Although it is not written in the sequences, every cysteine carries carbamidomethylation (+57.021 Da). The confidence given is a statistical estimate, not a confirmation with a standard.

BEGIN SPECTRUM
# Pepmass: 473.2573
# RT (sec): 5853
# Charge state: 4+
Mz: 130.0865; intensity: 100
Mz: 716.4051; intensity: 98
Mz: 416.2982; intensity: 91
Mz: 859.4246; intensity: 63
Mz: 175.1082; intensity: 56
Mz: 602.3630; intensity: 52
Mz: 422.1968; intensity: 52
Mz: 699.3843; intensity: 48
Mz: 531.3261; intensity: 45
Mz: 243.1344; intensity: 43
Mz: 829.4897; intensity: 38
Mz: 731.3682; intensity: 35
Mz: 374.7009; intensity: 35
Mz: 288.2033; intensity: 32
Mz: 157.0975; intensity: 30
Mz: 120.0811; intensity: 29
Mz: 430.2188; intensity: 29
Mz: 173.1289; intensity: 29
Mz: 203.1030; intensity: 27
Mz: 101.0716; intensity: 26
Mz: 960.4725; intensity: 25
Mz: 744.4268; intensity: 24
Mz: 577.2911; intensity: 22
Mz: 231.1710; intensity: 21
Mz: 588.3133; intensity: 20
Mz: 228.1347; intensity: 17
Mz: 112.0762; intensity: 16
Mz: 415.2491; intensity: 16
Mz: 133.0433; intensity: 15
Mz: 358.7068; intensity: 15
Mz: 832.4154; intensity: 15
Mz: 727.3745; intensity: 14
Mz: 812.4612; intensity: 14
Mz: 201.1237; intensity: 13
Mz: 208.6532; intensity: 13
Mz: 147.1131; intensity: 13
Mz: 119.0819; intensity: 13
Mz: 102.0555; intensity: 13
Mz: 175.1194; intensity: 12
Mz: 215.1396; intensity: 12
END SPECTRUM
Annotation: 147.1131 is y1+, 416.2982 is y3+, 208.6532 is y3++, 531.3261 is y4+, 602.3630 is y5+, 716.4051 is y6+, 358.7068 is y6++, 829.4897 is y7+, 415.2491 is y7++, 203.1030 is b2+, 130.0865 is y1-NH3+, 699.3843 is y6-NH3+, 812.4612 is y7-NH3+, 175.1082 is a2+, 228.1347 is LN internal, 577.2911 is CLRF internal, 101.0716 is immonium Q, 120.0811 is immonium F, 133.0433 is immonium C(cam)
Putative peptide: TTCLRFPGQLNADLRK [probable]
Modifications: only the fixed ones
Chemical formula: C81H136N26O24S
Monoisotopic mass: 1888.9942 Da
Precursor mass error: +3.1 ppm
Explained intensity: 57%
Bonds covered: 7 of 15
Residues the ladder does not order: C3-Q9, L14-R15

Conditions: Species sampled: Homo sapiens. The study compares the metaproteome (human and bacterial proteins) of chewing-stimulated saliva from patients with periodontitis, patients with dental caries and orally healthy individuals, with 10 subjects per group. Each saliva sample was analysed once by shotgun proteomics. Recorded for this sample: material: stimulated saliva; extract: LysC and trypsin digest; method: nano-LC C18 reversed phase, Q Exactive HF, top12 DDA HCD. Tandem mass spectra were obtained by HCD.